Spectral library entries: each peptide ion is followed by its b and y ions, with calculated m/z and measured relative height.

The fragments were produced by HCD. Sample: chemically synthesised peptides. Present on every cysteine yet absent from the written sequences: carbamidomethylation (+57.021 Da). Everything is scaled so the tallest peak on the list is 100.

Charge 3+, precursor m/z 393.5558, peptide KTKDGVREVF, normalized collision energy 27
	166.086 ... 100 [y1]
	507.291 ... 66 [b9(2+)]
	457.756 ... 33 [b8(2+)]
	525.783 ... 31 [y9(2+)]
	550.298 ... 19 [y4]
	821.415 ... 16 [y7]
	706.388 ... 13 [y6]
	475.259 ... 8 [y8(2+)]
	230.150 ... 6 [b2]
	265.155 ... 6 [y2]
	473.272 ... 2 [b4]

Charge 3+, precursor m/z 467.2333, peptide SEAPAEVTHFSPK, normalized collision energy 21
	592.309 ... 100 [y11(2+)]
	556.790 ... 88 [y10(2+)]
	217.082 ... 50 [b2]
	288.119 ... 14 [b3]
	508.264 ... 4 [y9(2+)]
	656.830 ... 3 [y12(2+)]
	716.373 ... 3 [y6]
	244.166 ... 2 [y2]
	331.198 ... 2 [y3]
	815.441 ... 2 [y7]
	944.484 ... 2 [y8]
	1015.521 ... 2 [y9]
	472.745 ... 1 [y8(2+)]
	478.266 ... 1 [y4]
	615.325 ... 1 [y5]

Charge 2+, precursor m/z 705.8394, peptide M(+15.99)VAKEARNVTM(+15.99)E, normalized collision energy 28
	632.322 ... 100 [y11(2+)]
	318.148 ... 94 [b3]
	582.788 ... 90 [y10(2+)]
	247.111 ... 88 [b2]
	295.096 ... 64 [y2]
	396.144 ... 61 [y3]
	965.436 ... 57 [y8]
	1164.568 ... 51 [y10]
	836.393 ... 45 [y7]
	1093.531 ... 43 [y9]
	558.795 ... 42 [b10(2+)]
	1015.535 ... 27 [b9]
	575.286 ... 23 [b5]
	547.269 ... 21 [y9(2+)]
	508.271 ... 19 [b9(2+)]
	765.356 ... 16 [y6]
	1116.583 ... 14 [b10]
	646.323 ... 11 [b6]
	446.243 ... 10 [b4]
	802.424 ... 10 [b7]
	916.467 ... 4 [b8]
	148.060 ... 3 [y1]
	458.737 ... 3 [b8(2+)]
	495.212 ... 3 [y4]
	1263.636 ... 3 [y11]

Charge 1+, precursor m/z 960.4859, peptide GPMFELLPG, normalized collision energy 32
	675.317 ... 100 [b6]
	562.233 ... 40 [b5]
	788.401 ... 38 [b7]
	286.122 ... 36 [b3]
	173.092 ... 21 [y2]
	155.081 ... 18 [b2]
	433.190 ... 17 [b4]
	286.176 ... 6 [y3]

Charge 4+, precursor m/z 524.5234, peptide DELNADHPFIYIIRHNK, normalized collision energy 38
	245.077 ... 100 [b2]
	147.113 ... 83 [y1]
	943.547 ... 74 [y7]
	1300.752 ... 61 [y10]
	667.400 ... 60 [y5]
	650.880 ... 58 [y10(2+)]
	780.484 ... 46 [y6]
	1056.631 ... 30 [y8]
	261.156 ... 25 [y2]
	398.215 ... 22 [y3]
	472.277 ... 13 [y7(2+)]
	1203.700 ... 13 [y9]
	719.409 ... 12 [y11(2+)]
	602.353 ... 11 [y9(2+)]
	358.161 ... 6 [b3]

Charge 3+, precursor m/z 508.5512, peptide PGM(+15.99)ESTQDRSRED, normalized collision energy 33
	713.797 ... 100 [y12(2+)]
	611.768 ... 32 [y10(2+)]
	685.286 ... 25 [y11(2+)]
	547.247 ... 24 [y9(2+)]
	155.081 ... 16 [b2]
	331.664 ... 10 [y5(2+)]
	503.731 ... 6 [y8(2+)]
	302.117 ... 5 [b3]
	431.159 ... 3 [b4]
	506.221 ... 3 [y4]
	662.322 ... 3 [y5]
	695.804 ... 3 [b12(2+)]
	134.045 ... 1 [y1]

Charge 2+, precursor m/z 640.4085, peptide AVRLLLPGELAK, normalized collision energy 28
	949.583 ... 100 [b9]
	666.466 ... 76 [b6]
	1133.704 ... 60 [b11]
	1062.667 ... 48 [b10]
	614.351 ... 45 [y6]
	218.150 ... 42 [y2]
	147.113 ... 36 [y1]
	475.295 ... 25 [b9(2+)]
	331.234 ... 20 [y3]
	553.382 ... 14 [b5]
	531.837 ... 11 [b10(2+)]
	727.435 ... 9 [y7]
	327.214 ... 8 [b3]
	953.603 ... 8 [y9]
	820.540 ... 6 [b8]
	517.298 ... 4 [y5]
	840.519 ... 4 [y8]
	410.774 ... 3 [b8(2+)]
	460.277 ... 3 [y4]
	567.356 ... 3 [b11(2+)]

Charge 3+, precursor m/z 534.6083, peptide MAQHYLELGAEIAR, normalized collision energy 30
	616.341 ... 100 [y6]
	873.392 ... 42 [b7]
	488.283 ... 39 [y4]
	359.240 ... 24 [y3]
	559.320 ... 24 [y5]
	729.425 ... 24 [y7]
	631.266 ... 16 [b5]
	744.350 ... 16 [b6]
	246.156 ... 10 [y2]
	175.119 ... 9 [y1]
	437.200 ... 9 [b7(2+)]
	858.468 ... 9 [y8]
	468.202 ... 7 [b4]
	735.889 ... 7 [y13(2+)]
	636.341 ... 5 [y11(2+)]
	1043.498 ... 5 [b9]
	365.216 ... 4 [y7(2+)]
	986.476 ... 4 [b8]
	203.085 ... 3 [b2]
	522.253 ... 3 [b9(2+)]
	971.552 ... 3 [y9]
	1134.615 ... 3 [y10]
	280.164 ... 2 [y5(2+)]
	316.136 ... 2 [b5(2+)]
	372.679 ... 2 [b6(2+)]
	493.742 ... 2 [b8(2+)]
	714.353 ... 2 [b13(2+)]
	1114.535 ... 2 [b10]

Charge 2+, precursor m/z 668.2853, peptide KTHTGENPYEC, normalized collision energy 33
	179.048 ... 100 [y1]
	768.363 ... 55 [b7]
	433.212 ... 41 [b8(2+)]
	1028.480 ... 24 [b9]
	568.207 ... 22 [y4]
	308.091 ... 19 [y2]
	579.265 ... 19 [b10(2+)]
	1157.522 ... 17 [b10]
	514.743 ... 14 [b9(2+)]
	384.685 ... 12 [b7(2+)]
	654.321 ... 10 [b6]
	367.209 ... 6 [b3]
	471.154 ... 5 [y3]
	865.416 ... 5 [b8]
	468.257 ... 4 [b4]
	230.150 ... 3 [b2]
	682.250 ... 3 [y5]
	525.278 ... 2 [b5]
	1106.421 ... 2 [y9]

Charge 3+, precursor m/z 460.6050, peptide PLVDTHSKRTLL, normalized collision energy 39
	717.462 ... 100 [y6]
	427.764 ... 35 [y7(2+)]
	211.144 ... 34 [b2]
	630.430 ... 25 [y5]
	854.521 ... 24 [y7]
	1070.595 ... 21 [y9]
	478.288 ... 18 [y8(2+)]
	502.335 ... 16 [y4]
	955.568 ... 15 [y8]
	132.102 ... 14 [y1]
	535.801 ... 13 [y9(2+)]
	585.336 ... 12 [y10(2+)]
	425.239 ... 9 [b4]
	641.878 ... 6 [y11(2+)]
	245.186 ... 3 [y2]
	310.213 ... 3 [b3]
	517.791 ... 2 [b9(2+)]
	1169.664 ... 2 [y10]
	526.287 ... 1 [b5]
	568.315 ... 1 [b10(2+)]